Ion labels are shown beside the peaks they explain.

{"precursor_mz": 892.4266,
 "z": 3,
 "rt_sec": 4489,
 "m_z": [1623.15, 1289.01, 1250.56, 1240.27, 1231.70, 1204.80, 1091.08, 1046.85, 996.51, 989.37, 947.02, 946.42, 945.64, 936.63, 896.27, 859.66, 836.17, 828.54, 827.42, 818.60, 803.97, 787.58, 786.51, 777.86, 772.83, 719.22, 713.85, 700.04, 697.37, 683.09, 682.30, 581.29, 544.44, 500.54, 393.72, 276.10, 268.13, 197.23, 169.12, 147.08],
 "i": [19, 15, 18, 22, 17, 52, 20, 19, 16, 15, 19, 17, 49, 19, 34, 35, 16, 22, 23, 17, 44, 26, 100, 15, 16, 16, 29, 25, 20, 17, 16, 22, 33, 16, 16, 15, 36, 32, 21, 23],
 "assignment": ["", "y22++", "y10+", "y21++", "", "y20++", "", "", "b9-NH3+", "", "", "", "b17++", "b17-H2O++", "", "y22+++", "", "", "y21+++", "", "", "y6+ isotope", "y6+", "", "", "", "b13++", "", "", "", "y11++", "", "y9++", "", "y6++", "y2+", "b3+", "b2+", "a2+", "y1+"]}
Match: VPAPDYVRDIGEIYDADPHFEEK
Match probability: 90%
Elemental formula: C121H175N29O40 | Explained intensity: 60% | Backbone bonds with an ion: 9 of 22 | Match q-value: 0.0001 | Measured neutral mass: 2674.258 Da

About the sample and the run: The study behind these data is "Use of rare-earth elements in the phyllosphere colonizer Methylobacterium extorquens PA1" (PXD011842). This sample is of Methylorubrum extorquens PA1 origin. The digest was prepared with trypsin. Mass spectrometer: Orbitrap Fusion. Fragmentation method: HCD. The fragment scans are low resolution (about ±0.5 m/z).